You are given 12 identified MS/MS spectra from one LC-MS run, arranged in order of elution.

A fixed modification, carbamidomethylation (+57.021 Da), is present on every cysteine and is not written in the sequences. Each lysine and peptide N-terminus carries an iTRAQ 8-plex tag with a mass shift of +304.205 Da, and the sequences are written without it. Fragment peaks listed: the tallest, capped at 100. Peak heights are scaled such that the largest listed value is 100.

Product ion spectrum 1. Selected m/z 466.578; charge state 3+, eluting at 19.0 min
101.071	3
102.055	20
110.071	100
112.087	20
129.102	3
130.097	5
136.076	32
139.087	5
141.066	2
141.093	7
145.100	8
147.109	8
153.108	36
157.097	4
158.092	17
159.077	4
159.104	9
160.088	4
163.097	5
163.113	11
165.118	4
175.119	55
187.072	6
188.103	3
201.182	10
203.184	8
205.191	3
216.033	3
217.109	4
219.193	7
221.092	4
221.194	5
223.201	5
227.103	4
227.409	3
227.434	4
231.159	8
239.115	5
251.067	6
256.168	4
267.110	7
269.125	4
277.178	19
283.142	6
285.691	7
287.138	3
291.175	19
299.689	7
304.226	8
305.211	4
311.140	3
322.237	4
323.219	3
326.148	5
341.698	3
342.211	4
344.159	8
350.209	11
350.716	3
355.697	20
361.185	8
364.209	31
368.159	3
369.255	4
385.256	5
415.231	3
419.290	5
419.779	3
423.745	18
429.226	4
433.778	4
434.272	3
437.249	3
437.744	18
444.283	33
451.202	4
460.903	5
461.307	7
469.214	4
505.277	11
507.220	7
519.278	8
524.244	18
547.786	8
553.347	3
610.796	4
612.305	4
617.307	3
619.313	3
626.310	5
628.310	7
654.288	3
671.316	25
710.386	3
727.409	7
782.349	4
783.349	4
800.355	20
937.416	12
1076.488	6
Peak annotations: 102.055 imm E; 110.071 imm H; 112.087 imm R-NH3; 136.076 imm Y; 158.092 y1-NH3; 159.077 internal-GE-CO; 175.119 y1; 187.072 internal-GE; 221.092 internal-YG; 231.159 b1(2+); 239.115 internal-HE-CO; 267.110 internal-HE; 283.142 internal-FY-CO; 287.138 y2-NH3; 291.175 b2-NH3(2+); 299.689 b2(2+); 305.211 whole tag; 311.140 internal-FY; 344.159 y3-NH3; 355.697 b3-NH3(2+); 361.185 y3; 364.209 b3(2+); 368.159 internal-FYG; 429.226 b4-NH3(2+); 437.744 b4(2+); 460.903 p-NH3(3+); 461.307 b1; 469.214 y7(2+); 507.220 y4-NH3; 519.278 b5(2+); 524.244 y4; 547.786 b6(2+); 612.305 b7(2+); 654.288 y5-NH3; 671.316 y5; 710.386 b3-NH3; 727.409 b3; 782.349 y6-H2O; 800.355 y6; 937.416 y7
ID: RHEFYGER (confident)
Elemental formula: C55[13C]7H92N19[15N]O17; Bonds covered: 7 of 7; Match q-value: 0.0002

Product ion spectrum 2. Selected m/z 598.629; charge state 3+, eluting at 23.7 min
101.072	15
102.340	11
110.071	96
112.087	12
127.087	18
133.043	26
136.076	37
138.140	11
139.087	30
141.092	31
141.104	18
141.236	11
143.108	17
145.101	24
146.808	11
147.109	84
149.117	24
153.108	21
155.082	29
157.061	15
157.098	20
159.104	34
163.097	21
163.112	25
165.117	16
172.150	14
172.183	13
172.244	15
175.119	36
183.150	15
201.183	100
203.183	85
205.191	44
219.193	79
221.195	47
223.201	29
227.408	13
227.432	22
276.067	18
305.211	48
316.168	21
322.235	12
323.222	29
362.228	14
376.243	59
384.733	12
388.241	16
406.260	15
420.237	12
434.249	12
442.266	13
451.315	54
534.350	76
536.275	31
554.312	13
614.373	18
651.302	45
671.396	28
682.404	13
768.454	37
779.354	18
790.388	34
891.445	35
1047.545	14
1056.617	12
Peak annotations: 133.043 imm C(cam); 136.076 imm Y; 305.211 whole tag; 376.243 b1; 384.733 y4(2+); 451.315 y1; 536.275 b2; 614.373 y2; 651.302 b3; 671.396 y3; 768.454 y4; 779.354 b4
ID: ACDQCSPGYK (confident)
Elemental formula: C61[13C]14H120N20[15N]2O24S2; Bonds covered: 8 of 9; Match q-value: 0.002

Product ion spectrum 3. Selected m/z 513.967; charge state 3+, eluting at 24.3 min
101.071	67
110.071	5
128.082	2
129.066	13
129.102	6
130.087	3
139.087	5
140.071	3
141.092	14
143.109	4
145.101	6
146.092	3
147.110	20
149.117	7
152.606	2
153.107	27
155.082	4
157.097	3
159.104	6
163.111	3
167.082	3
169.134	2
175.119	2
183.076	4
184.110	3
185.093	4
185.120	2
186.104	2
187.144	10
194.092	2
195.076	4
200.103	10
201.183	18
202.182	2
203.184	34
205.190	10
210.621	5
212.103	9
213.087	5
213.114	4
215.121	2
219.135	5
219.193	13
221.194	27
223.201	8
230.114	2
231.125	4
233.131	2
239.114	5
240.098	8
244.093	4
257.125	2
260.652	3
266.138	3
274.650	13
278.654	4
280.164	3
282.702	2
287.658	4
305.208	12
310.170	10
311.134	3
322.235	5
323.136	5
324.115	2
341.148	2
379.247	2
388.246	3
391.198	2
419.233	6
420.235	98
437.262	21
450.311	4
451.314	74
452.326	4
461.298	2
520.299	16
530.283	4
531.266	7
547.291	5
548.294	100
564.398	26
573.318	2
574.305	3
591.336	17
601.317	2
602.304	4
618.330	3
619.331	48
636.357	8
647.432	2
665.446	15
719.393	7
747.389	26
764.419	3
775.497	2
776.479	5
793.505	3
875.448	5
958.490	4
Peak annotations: 101.071 imm Q; 200.103 internal-QA; 212.103 internal-QT-H2O; 230.114 internal-QT; 282.702 y2(2+); 305.208 whole tag; 388.246 y4-H2O(2+); 420.235 b1; 451.314 y1; 520.299 a2; 530.283 b2-H2O; 531.266 b2-NH3; 548.294 b2; 564.398 y2; 591.336 a3; 601.317 b3-H2O; 602.304 b3-NH3; 619.331 b3; 647.432 y3-H2O; 665.446 y3; 719.393 a4; 747.389 b4; 775.497 y4-H2O; 776.479 y4-NH3; 793.505 y4; 875.448 b5; 958.490 b6-H2O
ID: DQAQQTLK (confident)
Elemental formula: C52[13C]14H114N18[15N]2O21; Bonds covered: 7 of 7; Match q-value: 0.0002

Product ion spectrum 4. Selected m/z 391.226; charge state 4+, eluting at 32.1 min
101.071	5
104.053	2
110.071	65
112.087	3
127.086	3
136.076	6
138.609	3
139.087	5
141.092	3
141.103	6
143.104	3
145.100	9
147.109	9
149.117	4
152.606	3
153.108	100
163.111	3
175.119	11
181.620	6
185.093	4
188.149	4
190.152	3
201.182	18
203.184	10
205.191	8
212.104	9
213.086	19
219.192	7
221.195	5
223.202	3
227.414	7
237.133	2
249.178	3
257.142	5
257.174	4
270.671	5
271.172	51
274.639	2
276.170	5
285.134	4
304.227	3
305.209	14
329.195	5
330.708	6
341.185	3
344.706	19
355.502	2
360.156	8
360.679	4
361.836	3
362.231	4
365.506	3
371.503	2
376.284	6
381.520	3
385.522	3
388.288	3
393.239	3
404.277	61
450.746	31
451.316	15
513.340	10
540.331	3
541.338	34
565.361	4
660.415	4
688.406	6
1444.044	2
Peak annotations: 110.071 imm H; 185.093 internal-PD-CO; 212.104 internal-PN; 213.086 internal-PD; 271.172 b2(2+); 285.134 internal-HF; 305.209 whole tag; 344.706 b3(2+); 360.156 internal-FPD; 376.284 a1; 404.277 b1; 450.746 b5(2+); 451.316 y1; 513.340 a2; 541.338 b2; 565.361 y2; 660.415 a3; 688.406 b3
ID: VHFPDPNK (confident)
Elemental formula: C58[13C]14H112N18[15N]2O18; Bonds covered: 6 of 7; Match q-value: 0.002

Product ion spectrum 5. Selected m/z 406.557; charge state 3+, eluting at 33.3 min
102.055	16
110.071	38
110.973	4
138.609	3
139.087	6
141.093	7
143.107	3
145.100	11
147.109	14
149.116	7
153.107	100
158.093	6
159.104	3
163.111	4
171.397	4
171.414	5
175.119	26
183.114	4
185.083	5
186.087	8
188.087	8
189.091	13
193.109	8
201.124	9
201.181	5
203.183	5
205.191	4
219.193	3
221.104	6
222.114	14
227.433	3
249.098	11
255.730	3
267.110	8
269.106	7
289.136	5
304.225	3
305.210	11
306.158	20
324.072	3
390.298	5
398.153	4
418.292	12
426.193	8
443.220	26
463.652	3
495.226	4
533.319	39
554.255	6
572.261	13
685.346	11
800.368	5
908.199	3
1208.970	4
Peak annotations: 102.055 imm E; 110.071 imm H; 158.093 y1-NH3; 175.119 y1; 222.114 y3(2+); 249.098 internal-EH-H2O; 267.110 internal-EH; 269.106 internal-HM; 289.136 y2-NH3; 305.210 whole tag; 306.158 y2; 390.298 a1; 418.292 b1; 426.193 y3-NH3; 443.220 y3; 533.319 b2; 554.255 y4-H2O; 572.261 y4; 685.346 y5; 800.368 y6
ID: IDLEHMR (confident)
Elemental formula: C45[13C]7H88N15[15N]O15S; Bonds covered: 6 of 6; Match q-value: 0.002

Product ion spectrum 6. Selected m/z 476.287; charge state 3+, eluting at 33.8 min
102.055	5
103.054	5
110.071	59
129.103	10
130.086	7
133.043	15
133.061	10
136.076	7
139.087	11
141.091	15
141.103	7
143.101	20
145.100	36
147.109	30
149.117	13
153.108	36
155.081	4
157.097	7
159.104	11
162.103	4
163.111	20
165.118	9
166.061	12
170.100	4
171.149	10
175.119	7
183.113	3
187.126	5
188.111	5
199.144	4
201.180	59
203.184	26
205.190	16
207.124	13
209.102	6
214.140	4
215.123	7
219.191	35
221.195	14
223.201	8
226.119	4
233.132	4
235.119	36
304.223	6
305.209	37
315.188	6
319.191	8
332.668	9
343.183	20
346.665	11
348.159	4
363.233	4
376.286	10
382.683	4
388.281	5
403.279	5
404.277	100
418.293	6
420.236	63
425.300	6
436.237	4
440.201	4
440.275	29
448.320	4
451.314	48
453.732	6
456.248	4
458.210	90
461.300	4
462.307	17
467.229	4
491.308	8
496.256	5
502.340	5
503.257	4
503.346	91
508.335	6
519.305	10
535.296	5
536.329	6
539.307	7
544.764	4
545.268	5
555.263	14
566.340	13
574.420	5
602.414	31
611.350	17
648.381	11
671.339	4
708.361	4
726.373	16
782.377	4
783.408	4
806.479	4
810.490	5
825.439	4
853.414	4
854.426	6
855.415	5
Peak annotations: 133.043 imm C(cam); 305.209 whole tag; 376.286 a1; 404.277 b1; 451.314 y1; 503.346 b2; 574.420 a3; 602.414 b3; 611.350 y2; 708.361 y3-H2O; 726.373 y3; 825.439 y4
ID: VVVVDCK (confident)
Elemental formula: C49[13C]14H111N15[15N]2O17S; Bonds covered: 6 of 6; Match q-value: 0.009

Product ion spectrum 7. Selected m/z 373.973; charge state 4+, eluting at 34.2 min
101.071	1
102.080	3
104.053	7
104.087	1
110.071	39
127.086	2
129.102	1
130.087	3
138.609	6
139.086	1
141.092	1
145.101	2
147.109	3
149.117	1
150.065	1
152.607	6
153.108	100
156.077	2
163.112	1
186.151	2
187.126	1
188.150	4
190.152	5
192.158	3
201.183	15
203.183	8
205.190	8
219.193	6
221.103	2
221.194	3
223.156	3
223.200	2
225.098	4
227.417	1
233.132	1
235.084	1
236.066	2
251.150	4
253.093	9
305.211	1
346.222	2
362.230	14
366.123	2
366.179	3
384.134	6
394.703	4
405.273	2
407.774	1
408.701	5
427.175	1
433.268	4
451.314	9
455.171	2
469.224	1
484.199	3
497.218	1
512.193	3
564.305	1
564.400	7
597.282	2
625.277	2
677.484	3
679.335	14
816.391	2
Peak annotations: 104.053 imm M; 110.071 imm H; 305.211 whole tag; 362.230 b1; 384.134 internal-MDH; 405.273 a2; 407.774 y4(2+); 408.701 b5(2+); 433.268 b2; 451.314 y1; 455.171 internal-AMDH; 497.218 internal-MDHL; 564.305 b3; 564.400 y2; 677.484 y3; 679.335 b4; 816.391 b5
ID: GAMDHLLK (confident)
Elemental formula: C52[13C]14H113N17[15N]2O17S; Bonds covered: 7 of 7; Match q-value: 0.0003

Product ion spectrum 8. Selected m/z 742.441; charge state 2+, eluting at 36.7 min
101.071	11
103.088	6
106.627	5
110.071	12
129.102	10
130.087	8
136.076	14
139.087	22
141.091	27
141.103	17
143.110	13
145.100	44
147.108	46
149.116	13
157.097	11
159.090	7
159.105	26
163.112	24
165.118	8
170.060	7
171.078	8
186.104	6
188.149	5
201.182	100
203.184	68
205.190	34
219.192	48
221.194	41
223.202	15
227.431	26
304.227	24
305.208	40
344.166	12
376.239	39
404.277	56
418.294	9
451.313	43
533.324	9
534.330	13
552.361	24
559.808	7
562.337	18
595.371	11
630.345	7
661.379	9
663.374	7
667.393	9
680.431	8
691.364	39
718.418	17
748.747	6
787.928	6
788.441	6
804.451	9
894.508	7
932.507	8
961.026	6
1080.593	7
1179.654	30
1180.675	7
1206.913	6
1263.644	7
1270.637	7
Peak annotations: 101.071 imm Q; 159.090 imm W; 305.208 whole tag; 404.277 b1; 451.313 y1; 552.361 y2; 667.393 y3; 718.418 b3; 894.508 y5; 932.507 b5; 1080.593 y6
ID: VWQVDTK (probable)
Elemental formula: C54[13C]14H110N16[15N]2O18; Bonds covered: 6 of 6; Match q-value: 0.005

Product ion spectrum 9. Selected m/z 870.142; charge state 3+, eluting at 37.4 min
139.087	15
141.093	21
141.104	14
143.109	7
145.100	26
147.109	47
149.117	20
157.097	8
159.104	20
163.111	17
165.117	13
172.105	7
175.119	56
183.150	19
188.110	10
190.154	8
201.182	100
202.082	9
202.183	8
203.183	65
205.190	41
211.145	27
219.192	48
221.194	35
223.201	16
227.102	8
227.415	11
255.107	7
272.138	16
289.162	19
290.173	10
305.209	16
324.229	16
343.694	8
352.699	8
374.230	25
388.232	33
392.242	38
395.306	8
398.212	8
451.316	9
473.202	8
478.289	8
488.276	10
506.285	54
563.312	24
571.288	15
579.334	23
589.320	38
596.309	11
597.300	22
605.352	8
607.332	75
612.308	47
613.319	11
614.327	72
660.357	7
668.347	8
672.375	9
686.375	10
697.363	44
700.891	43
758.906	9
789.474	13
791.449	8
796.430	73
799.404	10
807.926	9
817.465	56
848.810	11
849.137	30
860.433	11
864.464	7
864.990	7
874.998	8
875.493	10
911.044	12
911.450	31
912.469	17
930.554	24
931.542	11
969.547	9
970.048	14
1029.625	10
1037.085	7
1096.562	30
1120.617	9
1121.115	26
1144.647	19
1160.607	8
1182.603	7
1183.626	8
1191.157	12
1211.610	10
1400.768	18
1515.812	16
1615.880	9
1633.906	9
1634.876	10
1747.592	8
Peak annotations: 175.119 y1; 272.138 y2-NH3; 289.162 y2; 305.209 whole tag; 324.229 internal-PIL; 388.232 y3; 392.242 b1; 473.202 internal-VM(ox)PE; 478.289 a2; 488.276 b2-H2O; 506.285 b2; 579.334 a3; 589.320 b3-H2O; 596.309 y5-H2O; 597.300 y5-NH3; 605.352 internal-DGK; 607.332 b3; 614.327 y5; 686.375 b4-H2O; 697.363 y6-CH4SO; 789.474 a5; 796.430 y7-CH4SO; 817.465 b5; 848.810 p-CH4SO(3+); 860.433 y7; 864.464 p-NH3(3+); 874.998 b11(2+); 875.493 b11(2+) isotope; 911.450 y8-CH4SO; 930.554 b6; 1029.625 b7; 1144.647 b8; 1400.768 y10-CH4SO; 1515.812 y11-CH4SO
ID: SNTPILVDGKDVM(ox)PEVNR (confident)
Elemental formula: C98[13C]14H190N30[15N]2O36S; Bonds covered: 12 of 17; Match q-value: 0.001

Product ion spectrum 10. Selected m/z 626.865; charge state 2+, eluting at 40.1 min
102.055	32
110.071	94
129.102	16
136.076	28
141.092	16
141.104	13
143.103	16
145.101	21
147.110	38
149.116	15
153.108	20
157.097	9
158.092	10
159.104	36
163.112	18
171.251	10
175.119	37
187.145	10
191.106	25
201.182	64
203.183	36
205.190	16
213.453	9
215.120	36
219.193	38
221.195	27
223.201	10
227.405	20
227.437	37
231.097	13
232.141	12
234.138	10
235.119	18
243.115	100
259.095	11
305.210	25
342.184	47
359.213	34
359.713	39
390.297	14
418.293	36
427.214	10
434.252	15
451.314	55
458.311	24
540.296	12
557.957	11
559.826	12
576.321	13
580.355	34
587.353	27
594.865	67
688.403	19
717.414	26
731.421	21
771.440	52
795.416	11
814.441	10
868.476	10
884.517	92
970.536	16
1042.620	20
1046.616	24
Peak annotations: 102.055 imm E; 158.092 y1-NH3; 175.119 y1; 232.141 y2; 390.297 a1; 418.293 b1; 458.311 y4; 587.353 y5; 594.865 p-CH4SO(2+); 688.403 y6; 771.440 y7-CH4SO; 795.416 b4
ID: LM(ox)TEILGR (probable)
Elemental formula: C47[13C]7H97N14[15N]O16S; Bonds covered: 6 of 7; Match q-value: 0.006

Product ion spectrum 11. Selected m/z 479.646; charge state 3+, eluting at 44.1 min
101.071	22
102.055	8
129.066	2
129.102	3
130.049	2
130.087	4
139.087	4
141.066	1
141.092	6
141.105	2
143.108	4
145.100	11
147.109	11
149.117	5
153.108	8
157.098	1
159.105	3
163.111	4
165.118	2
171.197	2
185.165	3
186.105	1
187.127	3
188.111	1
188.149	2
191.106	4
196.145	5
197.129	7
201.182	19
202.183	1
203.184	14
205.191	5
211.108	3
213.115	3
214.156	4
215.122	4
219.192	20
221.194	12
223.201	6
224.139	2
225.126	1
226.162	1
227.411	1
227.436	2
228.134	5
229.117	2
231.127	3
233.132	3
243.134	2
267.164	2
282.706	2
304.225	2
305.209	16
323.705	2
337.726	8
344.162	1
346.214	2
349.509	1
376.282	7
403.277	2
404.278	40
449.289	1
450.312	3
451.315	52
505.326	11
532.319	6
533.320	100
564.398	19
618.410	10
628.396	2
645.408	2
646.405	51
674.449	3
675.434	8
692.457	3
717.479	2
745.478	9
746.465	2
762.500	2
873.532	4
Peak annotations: 101.071 imm Q; 102.055 imm E; 226.162 y1(2+); 228.134 internal-VQ; 243.134 internal-EL; 282.706 y2(2+); 305.209 whole tag; 376.282 a1; 404.278 b1; 451.315 y1; 505.326 a2; 533.320 b2; 564.398 y2; 618.410 a3; 628.396 b3-H2O; 646.405 b3; 674.449 y3-H2O; 675.434 y3-NH3; 692.457 y3; 717.479 a4; 745.478 b4; 873.532 b5
ID: VELVQLK (confident)
Elemental formula: C52[13C]14H117N15[15N]2O17; Bonds covered: 6 of 6; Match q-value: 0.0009

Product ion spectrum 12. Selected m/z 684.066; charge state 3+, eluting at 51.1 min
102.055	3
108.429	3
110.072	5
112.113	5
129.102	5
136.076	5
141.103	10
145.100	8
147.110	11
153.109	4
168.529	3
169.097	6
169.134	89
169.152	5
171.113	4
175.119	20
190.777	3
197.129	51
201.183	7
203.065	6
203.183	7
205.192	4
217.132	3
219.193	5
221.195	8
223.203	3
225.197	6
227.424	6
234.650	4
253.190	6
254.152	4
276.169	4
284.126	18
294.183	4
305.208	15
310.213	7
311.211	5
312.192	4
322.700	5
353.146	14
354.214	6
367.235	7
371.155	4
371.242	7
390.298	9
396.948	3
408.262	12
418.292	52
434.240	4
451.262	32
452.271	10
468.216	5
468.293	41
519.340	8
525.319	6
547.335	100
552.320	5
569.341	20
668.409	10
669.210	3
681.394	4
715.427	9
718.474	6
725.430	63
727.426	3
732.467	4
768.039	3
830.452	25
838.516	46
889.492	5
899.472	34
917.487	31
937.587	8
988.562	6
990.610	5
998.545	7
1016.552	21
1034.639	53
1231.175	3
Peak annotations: 102.055 imm E; 141.103 internal-PA-CO; 169.097 internal-PA; 169.134 internal-VP-CO; 171.113 internal-LG; 175.119 y1; 197.129 internal-VP; 203.065 internal-DS; 234.650 y4(2+); 276.169 y5-H2O(2+); 284.126 internal-PAD; 294.183 internal-PPV; 310.213 internal-PVL; 354.214 y3-NH3; 367.235 internal-PVLG; 371.155 internal-PADS; 371.242 y3; 390.298 a1; 418.292 b1; 451.262 y4-NH3; 468.293 y4; 519.340 a2; 547.335 b2; 552.320 y5-NH3; 569.341 y5; 668.409 y6; 715.427 b4; 725.430 y7; 830.452 b5; 838.516 y8; 889.492 a6; 899.472 b6-H2O; 917.487 b6; 937.587 y9; 988.562 a7; 998.545 b7-H2O; 1016.552 b7; 1034.639 y10
ID: IEPADSVPVLGVTPPVR (confident)
Elemental formula: C86[13C]7H156N23[15N]O27; Bonds covered: 14 of 16; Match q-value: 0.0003

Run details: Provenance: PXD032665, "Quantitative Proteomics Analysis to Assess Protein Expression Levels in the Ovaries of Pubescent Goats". Sampled organism(s): Capra hircus. Sample conditions: strain: Anhui white goat; material: ovary; itraq mix: prepubertal and pubertal ovaries. For digestion, trypsin was used. Instrument used: Q Exactive HF.